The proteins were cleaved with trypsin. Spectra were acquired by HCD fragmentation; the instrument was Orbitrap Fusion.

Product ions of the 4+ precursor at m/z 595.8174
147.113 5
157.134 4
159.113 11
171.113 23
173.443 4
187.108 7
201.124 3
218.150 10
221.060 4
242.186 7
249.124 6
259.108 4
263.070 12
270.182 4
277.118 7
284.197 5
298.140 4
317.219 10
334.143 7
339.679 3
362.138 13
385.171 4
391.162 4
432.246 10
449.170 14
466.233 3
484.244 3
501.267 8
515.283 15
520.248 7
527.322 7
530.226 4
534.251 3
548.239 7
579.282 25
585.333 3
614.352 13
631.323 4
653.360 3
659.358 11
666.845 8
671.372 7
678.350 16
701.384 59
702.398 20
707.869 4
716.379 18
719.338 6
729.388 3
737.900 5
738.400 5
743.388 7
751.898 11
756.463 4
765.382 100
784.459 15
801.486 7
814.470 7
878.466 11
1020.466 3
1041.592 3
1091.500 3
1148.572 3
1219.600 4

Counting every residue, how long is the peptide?
Residue count: 22.

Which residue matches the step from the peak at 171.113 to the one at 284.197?
Subtraction gives 113.084, which matches the residue mass of leucine or isoleucine (L/I) (113.084).

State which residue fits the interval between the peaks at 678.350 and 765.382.
The peaks are 87.032 apart, matching serine (S) with residue mass 87.032.

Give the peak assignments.
y_1	147.113
y_2	218.150
y_3	317.219
y_3^2+	159.113
y_4	432.246
y_5	579.282
y_6	678.350
y_6^2+	339.679
y_7	765.382
y_8	878.466
b_2	171.113
b_3	284.197
b_5	527.322
b_7	671.372
b_8	784.459
b_10	1041.592
b_12^2+	659.358
b_13^2+	716.379
b_14^2+	751.898
y_2-NH3	201.124
y_5-CH4SO	515.283
y_6-CH4SO	614.352
y_7-CH4SO	701.384
y_8-CH4SO	814.470
b_7-H2O	653.360
b_13-NH3^2+	707.869
b_14-NH3^2+	743.388
a_8	756.463
internal-SV	187.108
internal-LK	242.186
internal-EF-CO	249.124
internal-EF-H2O	259.108
internal-M[+15.9949]D	263.070
internal-EF	277.118
internal-SVM[+15.9949]	334.143
internal-VM[+15.9949]D	362.138
internal-FEN	391.162
internal-SVM[+15.9949]D	449.170

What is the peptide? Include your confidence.
VALKDGSIKEFENAISVM[+15.9949]DVAK
Confidence: 99%
Alternatives: none close

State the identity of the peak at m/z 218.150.
The peak at m/z 218.150 is assigned to y_2, which represents the last 2 residues (AK), charge 1+.

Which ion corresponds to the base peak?
mz=765.382; ion=y_7; description=the last 7 residues (SVMDVAK), charge 1+

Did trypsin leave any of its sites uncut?
Missed cleavage count: 2; located after K4 and K9.